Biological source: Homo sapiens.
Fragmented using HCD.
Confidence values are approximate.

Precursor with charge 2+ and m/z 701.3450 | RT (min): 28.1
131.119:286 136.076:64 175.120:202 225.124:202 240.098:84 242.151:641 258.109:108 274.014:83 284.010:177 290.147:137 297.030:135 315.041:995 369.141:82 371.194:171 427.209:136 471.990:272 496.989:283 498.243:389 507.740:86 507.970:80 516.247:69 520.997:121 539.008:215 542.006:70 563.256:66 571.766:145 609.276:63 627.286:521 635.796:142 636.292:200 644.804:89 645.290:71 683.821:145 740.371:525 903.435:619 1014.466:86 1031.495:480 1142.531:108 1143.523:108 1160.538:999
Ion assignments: 175.12 y1 +R | 290.15 y2 +D | 427.21 y3 +H | 498.24 y4 +A | 627.29 y5 +E | 740.37 y6 +L | 903.44 y7 +Y | 1031.50 y8 +Q | 516.25 y8²⁺ | 1160.54 y9 +E | 644.80 y10²⁺ +Q | 242.15 b2 +LQ | 371.19 b3 +E | 609.28 y5-H2O | 1014.47 y8-NH3 | 507.74 y8-NH3²⁺ | 1142.53 y9-H2O | 571.77 y9-H2O²⁺ | 635.80 y10-H2O²⁺ | 636.29 y10-NH3²⁺ | 225.12 b2-NH3 | 645.29 b5-NH3 | 240.10 internal QE-H2O | 258.11 internal QE | 136.08 Imm-Y
Best candidate: LQEQYLEAHDR (high, 99%)
Mods: none
Molecular formula: C60H92N18O21
Monoisotopic mass: 1400.6684 Da
Mass error: +5.0 ppm
Share of listed intensity explained: 67%